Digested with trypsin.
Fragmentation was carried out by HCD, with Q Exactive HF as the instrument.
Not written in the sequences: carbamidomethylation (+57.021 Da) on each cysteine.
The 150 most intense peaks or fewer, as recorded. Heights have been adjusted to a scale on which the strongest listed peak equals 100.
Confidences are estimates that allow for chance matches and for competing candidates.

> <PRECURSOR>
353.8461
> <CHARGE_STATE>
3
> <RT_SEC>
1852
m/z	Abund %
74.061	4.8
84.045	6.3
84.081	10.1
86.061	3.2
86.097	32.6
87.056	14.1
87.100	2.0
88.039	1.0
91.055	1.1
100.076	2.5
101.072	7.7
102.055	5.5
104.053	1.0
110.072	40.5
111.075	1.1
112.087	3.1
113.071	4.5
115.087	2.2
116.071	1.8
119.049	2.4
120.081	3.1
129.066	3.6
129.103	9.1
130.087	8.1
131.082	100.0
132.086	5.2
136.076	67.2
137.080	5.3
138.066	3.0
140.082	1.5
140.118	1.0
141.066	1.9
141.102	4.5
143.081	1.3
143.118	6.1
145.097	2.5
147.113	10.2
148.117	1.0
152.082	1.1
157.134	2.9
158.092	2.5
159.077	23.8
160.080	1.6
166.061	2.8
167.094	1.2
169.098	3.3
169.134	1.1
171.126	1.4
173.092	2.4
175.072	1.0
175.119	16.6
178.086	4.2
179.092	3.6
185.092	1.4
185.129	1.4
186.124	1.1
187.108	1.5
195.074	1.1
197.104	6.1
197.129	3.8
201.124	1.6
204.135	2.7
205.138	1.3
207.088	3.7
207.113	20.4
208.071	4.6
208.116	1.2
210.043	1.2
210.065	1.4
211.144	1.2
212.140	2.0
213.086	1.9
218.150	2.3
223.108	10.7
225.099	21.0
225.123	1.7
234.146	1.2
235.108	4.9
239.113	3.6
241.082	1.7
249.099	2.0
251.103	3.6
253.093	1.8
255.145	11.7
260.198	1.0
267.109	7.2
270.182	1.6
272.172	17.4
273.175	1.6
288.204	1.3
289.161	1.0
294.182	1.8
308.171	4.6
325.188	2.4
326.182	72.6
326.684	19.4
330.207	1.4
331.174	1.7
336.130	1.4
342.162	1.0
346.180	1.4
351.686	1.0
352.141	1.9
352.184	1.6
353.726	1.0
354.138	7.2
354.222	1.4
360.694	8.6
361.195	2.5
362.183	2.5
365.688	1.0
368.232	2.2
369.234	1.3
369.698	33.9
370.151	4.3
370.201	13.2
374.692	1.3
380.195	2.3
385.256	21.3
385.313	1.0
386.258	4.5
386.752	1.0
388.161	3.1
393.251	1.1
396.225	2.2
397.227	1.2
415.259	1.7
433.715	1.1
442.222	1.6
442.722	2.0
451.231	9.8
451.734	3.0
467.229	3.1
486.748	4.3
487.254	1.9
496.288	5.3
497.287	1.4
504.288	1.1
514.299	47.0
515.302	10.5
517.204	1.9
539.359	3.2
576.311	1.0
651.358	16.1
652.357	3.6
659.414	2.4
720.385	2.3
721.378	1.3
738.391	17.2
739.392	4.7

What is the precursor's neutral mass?
1058.516 Da; that is (m/z − 1.00728) times 3.

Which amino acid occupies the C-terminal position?
R, that is, arginine.

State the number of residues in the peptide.
9 amino acid residues.

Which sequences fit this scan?
1. SAYSHELPR - 0.99

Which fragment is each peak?
84.045 is imm E-H2O; 86.097 is imm L/I; 87.100 is imm L/I isotope; 102.055 is imm E; 110.072 is imm H; 111.075 is imm H isotope; 112.087 is imm R-NH3; 131.082 is a2; 132.086 is a2 isotope; 136.076 is imm Y; 137.080 is imm Y isotope; 141.066 is b2-H2O; 158.092 is y1-NH3; 159.077 is b2; 160.080 is b2 isotope; 175.119 is y1; 197.104 is int. SH-CO; 207.088 is int. SH-H2O; 207.113 is int. AY-CO; 208.116 is int. AY-CO isotope; 211.144 is int. LP; 223.108 is int. YS-CO; 225.099 is int. SH; 235.108 is int. AY; 239.113 is int. HE-CO; 249.099 is int. HE-H2O; 251.103 is int. YS; 255.145 is y2-NH3; 267.109 is int. HE; 272.172 is y2; 273.175 is y2 isotope; 326.182 is y5²⁺; 326.684 is y5²⁺ isotope; 336.130 is int. SHE-H2O; 354.138 is int. SHE; 360.694 is y6-H2O²⁺; 361.195 is y6-H2O²⁺ isotope; 362.183 is int. HEL-H2O; 368.232 is y3-NH3; 369.698 is y6²⁺; 370.151 is int. YSH-H2O; 370.201 is y6²⁺ isotope; 380.195 is int. HEL; 385.256 is y3; 386.258 is y3 isotope; 388.161 is int. YSH; 442.222 is y7-H2O²⁺; 451.231 is y7²⁺; 451.734 is y7²⁺ isotope; 486.748 is y8²⁺; 487.254 is y8²⁺ isotope; 496.288 is y4-H2O; 497.287 is y4-H2O isotope; 514.299 is y4; 515.302 is y4 isotope; 517.204 is int. YSHE; 651.358 is y5; 652.357 is y5 isotope; 720.385 is y6-H2O; 738.391 is y6; 739.392 is y6 isotope

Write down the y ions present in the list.
y1, y2, y3, y4, y5, y6, y7 and y8.

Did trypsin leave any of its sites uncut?
No missed sites.

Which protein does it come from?
Large ribosomal subunit protein uL18 (rpl-5, P49405, Caenorhabditis elegans), residues 77 to 85.

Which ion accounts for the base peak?
The peak at m/z 131.082 is assigned to a2, which represents the first 2 residues (SA), charge 1+, minus CO.